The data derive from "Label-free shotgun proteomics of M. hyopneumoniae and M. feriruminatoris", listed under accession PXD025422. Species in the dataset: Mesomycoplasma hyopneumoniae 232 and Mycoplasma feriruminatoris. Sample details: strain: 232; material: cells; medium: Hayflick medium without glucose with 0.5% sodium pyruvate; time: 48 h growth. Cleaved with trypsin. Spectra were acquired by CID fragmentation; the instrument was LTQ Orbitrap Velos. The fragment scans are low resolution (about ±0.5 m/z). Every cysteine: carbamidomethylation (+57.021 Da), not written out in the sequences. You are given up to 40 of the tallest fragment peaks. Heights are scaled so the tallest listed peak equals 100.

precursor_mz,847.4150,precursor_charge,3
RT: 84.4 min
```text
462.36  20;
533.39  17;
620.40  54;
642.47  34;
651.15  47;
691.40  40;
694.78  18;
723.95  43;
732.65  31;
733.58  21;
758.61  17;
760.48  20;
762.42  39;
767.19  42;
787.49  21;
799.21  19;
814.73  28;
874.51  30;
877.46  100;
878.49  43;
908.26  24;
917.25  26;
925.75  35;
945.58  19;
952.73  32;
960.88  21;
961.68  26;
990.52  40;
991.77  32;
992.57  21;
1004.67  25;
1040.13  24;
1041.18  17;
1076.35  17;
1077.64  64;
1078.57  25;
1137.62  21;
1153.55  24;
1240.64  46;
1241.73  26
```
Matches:
* FNDRLNSPNLEYSLDAASASLDK (confidence 99%)
Modifications: none | Elemental formula: C109H170N30O40 | Theoretical neutral mass: 2539.2191 Da | Bond coverage: 10 of 22 | Precursor neutral mass: 2539.223 Da | Order not shown by the fragments: F1-P8, N9-E11, S20-K23
Labelled peaks:
462.36 y4
533.39 y5
620.40 y6
651.15 b11^2
691.40 y7
732.65 b12^2
760.48 b6 or y21^3
762.42 y8
799.21 y15^2
877.46 y9
878.49 y9+i
925.75 b16^2
960.88 b17^2
990.52 y10
1004.67 y19^2 or b18^2
1040.13 b19^2
1077.64 y11
1078.57 y11+i
1153.55 b10-H2O
1240.64 y12
1241.73 y12+i